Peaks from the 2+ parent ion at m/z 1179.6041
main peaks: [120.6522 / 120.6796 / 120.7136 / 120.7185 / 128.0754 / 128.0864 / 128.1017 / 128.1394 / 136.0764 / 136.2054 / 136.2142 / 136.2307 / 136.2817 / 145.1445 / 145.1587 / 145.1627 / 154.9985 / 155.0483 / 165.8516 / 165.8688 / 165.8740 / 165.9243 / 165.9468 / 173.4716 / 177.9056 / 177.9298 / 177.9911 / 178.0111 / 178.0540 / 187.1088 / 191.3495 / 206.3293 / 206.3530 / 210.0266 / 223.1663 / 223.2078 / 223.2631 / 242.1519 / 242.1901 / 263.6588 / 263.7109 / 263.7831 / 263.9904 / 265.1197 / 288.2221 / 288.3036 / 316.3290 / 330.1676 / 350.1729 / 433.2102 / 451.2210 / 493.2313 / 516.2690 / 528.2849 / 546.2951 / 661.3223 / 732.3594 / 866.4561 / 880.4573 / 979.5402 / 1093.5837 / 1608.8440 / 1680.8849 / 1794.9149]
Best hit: SVYTLDAPAQTFAIHLNPLSAE, probability 90%
Molecular formula: C107H164N26O34
Mass error: +1.4 ppm
Explained intensity: 31%
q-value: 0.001
Termini: one end was not made by the enzyme
Order not shown by the fragments: S1-V2, D6-A7, P8-I14, H15-N17, P18-E22
Fragment ions:
1608.8440 y15
433.2102 b4-H2O
136.0764 Imm-Y
516.2690 y5
493.2313 YTLD internal
880.4573 y8
451.2210 b4
350.1729 b3
187.1088 b2
732.3594 b7-H2O
330.1676 TLD internal
546.2951 b5-H2O
661.3223 b6-H2O
1794.9149 y17

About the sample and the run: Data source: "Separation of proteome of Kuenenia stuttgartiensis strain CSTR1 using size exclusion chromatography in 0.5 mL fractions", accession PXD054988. The sample material stems from Candidatus Kuenenia stuttgartensis. Digestion of the proteins employed trypsin. Instrument: Orbitrap Fusion, HCD.